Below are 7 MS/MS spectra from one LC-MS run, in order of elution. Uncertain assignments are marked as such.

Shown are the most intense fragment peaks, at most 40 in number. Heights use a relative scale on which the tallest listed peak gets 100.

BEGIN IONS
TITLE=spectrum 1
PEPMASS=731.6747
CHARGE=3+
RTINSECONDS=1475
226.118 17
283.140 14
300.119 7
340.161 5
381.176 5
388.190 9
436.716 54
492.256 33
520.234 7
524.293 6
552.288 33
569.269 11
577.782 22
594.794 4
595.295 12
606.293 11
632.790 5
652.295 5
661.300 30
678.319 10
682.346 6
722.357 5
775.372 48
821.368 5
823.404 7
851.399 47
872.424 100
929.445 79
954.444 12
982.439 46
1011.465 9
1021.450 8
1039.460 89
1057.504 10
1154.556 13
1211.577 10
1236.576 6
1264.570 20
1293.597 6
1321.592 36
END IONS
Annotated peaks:
| m/z | ion |
|---|---|
| 226.118 | internal PQ |
| 283.140 | internal GPQ |
| 300.119 | internal P[+15.9949]GE |
| 340.161 | internal GPQG |
| 381.176 | internal PPGE |
| 388.190 | y7++ |
| 436.716 | y8++ |
| 492.256 | y4 |
| 520.234 | b11++ |
| 524.293 | a6 |
| 552.288 | b6 |
| 569.269 | y11-NH3++ |
| 577.782 | y11++ |
| 606.293 | y12++ |
| 632.790 | b13++ |
| 652.295 | b14-H2O++ |
| 661.300 | b14++ |
| 678.319 | y6 |
| 722.357 | b8 |
| 775.372 | y7 |
| 821.368 | y16++ |
| 823.404 | a9 |
| 851.399 | b9 |
| 872.424 | y8 |
| 929.445 | y9 |
| 954.444 | a10 |
| 982.439 | b10 |
| 1011.465 | a11 |
| 1021.450 | b11-H2O |
| 1039.460 | b11 |
| 1057.504 | y10 |
| 1154.556 | y11 |
| 1211.577 | y12 |
| 1236.576 | a13 |
| 1264.570 | b13 |
| 1293.597 | a14 |
| 1321.592 | b14 |
Top hit: RGPP[+15.9949]GAP[+15.9949]GEMGPQGPPGEP[+15.9949]GFR (confidence 65%)
Precursor neutral mass: 2192.002 Da

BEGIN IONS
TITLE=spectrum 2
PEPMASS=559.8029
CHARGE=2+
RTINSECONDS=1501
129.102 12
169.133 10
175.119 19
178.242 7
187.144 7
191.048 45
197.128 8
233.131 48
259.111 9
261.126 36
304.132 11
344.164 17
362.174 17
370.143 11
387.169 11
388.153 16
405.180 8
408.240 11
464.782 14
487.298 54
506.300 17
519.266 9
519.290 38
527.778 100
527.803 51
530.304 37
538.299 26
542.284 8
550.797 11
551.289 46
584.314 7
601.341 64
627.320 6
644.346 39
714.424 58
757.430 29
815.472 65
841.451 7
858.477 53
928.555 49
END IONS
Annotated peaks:
| m/z | ion |
|---|---|
| 175.119 | y1 |
| 191.048 | b1 |
| 304.132 | b2 |
| 387.169 | b3-H2O |
| 405.180 | b3 |
| 408.240 | y7++ |
| 464.782 | y8++ |
| 487.298 | y4 |
| 527.803 | prec-CH4SO++ |
| 550.797 | prec-H2O++ |
| 551.289 | prec-NH3++ |
| 584.314 | y5-NH3 |
| 601.341 | y5 |
| 714.424 | y6 |
| 815.472 | y7 |
| 928.555 | y8 |
Top hit: [+43.0058]-M[+15.9949]LTINPSKR (confidence 90%)
Monoisotopic mass: 1117.5914 Da | Precursor neutral mass: 1117.591 Da | Stretches of unproven order: P6-K8

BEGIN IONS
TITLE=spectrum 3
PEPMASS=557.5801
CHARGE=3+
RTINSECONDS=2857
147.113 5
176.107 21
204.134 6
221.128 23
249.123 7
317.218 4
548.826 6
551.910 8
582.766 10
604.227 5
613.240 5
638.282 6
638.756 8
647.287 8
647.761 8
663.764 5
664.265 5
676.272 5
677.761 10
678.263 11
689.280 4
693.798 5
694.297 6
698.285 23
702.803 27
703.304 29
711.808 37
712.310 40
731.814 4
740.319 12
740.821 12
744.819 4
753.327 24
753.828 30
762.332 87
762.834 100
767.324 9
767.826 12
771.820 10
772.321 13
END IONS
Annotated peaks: -
Top hit: unknown
Precursor neutral mass: 1669.718 Da

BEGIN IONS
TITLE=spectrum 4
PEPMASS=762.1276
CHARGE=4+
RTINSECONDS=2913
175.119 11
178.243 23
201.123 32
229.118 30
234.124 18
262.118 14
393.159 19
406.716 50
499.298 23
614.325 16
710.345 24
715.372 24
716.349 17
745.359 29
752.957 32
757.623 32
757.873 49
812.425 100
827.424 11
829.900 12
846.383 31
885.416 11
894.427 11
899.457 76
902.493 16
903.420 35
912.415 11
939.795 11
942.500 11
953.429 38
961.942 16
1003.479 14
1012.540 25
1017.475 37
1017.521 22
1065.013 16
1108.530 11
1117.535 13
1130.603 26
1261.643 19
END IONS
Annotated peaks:
| m/z | ion |
|---|---|
| 175.119 | y1 |
| 201.123 | a2 |
| 229.118 | b2 |
| 406.716 | y7++ |
| 499.298 | y4 |
| 614.325 | y5 |
| 715.372 | y6 |
| 757.623 | prec-H2O++++ |
| 757.873 | prec-NH3++++ |
| 812.425 | y7 |
| 827.424 | y15++ |
| 899.457 | y8 |
| 939.795 | y24+++ |
| 1012.540 | y9 |
| 1017.475 | b17++ |
| 1065.013 | b18-H2O++ |
| 1108.530 | b19-H2O++ |
| 1117.535 | b19++ |
Top hit: VELSEQQLQLWPSDVDKLSPTDNLPR with a potassium ion in place of a proton (+37.956 Da); the site is not settled (confidence 40%)
Precursor neutral mass: 3044.481 Da

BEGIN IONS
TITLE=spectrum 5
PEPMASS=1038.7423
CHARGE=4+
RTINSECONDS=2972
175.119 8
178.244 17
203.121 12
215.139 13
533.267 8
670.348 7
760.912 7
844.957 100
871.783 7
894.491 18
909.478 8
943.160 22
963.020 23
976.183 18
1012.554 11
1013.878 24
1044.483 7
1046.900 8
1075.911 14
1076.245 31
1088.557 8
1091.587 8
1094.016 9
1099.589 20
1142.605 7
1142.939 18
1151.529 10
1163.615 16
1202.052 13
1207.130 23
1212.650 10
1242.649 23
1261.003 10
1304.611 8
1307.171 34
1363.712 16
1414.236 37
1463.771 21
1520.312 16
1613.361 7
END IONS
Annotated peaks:
| m/z | ion |
|---|---|
| 175.119 | y1 |
| 215.139 | a2 |
Top hit: EIGEATEHLTQLEADLTDVQDENFNANHALSGLERDR with an M+1 precursor (confidence 20%) / EIGEATEHLTQLEADLTDVQDENFNAN[+0.9840]HALSGLERDR (confidence 20%) / EIGEATEHLTQLEADLTDVQDENFN[+0.9840]ANHALSGLERDR (confidence 5%)
Precursor neutral mass: 4150.940 Da (M+1 peak)

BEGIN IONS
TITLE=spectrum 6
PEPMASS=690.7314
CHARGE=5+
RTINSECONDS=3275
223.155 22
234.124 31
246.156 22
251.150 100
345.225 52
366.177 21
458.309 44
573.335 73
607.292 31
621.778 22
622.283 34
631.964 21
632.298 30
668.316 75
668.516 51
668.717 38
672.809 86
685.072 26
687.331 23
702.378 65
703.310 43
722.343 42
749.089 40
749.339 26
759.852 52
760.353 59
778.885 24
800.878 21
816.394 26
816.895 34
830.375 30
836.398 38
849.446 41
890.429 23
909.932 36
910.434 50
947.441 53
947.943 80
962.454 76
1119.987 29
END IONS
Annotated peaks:
| m/z | ion |
|---|---|
| 223.155 | a2 |
| 246.156 | y2 |
| 251.150 | b2 |
| 345.225 | y3 |
| 366.177 | b3 |
| 458.309 | y4 |
| 573.335 | y5 |
| 621.778 | b11++ |
| 622.283 | y11++ |
| 631.964 | b16+++ |
| 632.298 | b16+++ 13C |
| 672.809 | y12++ |
| 687.331 | prec-NH3^5 |
| 702.378 | y6 |
| 703.310 | b12++ |
| 722.343 | y13++ |
| 759.852 | b13++ |
| 760.353 | b13++ 13C |
| 778.885 | y14++ |
| 816.394 | b14++ |
| 816.895 | b14++ 13C |
| 836.398 | y15++ |
| 849.446 | y7 |
| 909.932 | y16++ |
| 910.434 | y16++ 13C |
| 947.441 | b16++ |
| 947.943 | b16++ 13C |
Top hit: LHDSISEEGHHYLIFDLVTGGELFEDIVAR + a calcium ion in place of two protons (+37.947 Da) (site open) (confidence 90%)
Precursor neutral mass: 3448.621 Da

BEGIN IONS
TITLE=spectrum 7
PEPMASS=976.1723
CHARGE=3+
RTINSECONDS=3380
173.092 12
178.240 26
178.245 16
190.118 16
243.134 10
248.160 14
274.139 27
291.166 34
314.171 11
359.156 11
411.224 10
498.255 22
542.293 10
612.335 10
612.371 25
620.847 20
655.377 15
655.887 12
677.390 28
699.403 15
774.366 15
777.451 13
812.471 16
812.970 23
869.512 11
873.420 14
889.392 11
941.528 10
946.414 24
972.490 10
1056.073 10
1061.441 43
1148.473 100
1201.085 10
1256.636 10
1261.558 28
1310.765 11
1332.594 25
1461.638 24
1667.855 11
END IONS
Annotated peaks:
| m/z | ion |
|---|---|
| 248.160 | y2 |
| 314.171 | internal IEA |
| 359.156 | internal TEQ |
| 411.224 | y3 |
| 498.255 | y4 |
| 542.293 | b4 |
| 612.335 | b10-NH3++ |
| 620.847 | b10++ |
| 655.377 | b5 |
| 677.390 | b11++ |
| 774.366 | y6 |
| 889.392 | y7 |
| 946.414 | y8 |
Top hit: [+43.0058]-KQEIIKVTEQLIEAISNGDFESYTK (confidence 30%)
Precursor neutral mass: 2925.495 Da

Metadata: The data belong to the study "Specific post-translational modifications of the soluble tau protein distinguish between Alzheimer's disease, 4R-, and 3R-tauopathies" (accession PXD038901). Organism(s): Homo sapiens. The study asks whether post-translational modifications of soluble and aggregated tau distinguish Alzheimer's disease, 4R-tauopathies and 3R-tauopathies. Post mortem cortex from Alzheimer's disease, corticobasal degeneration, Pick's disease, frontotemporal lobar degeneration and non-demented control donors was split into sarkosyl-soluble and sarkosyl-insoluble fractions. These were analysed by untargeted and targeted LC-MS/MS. Sample details: material: post mortem brain cortex. The digesting enzyme was trypsin. Instrument: Orbitrap Fusion Lumos (fragmentation by HCD).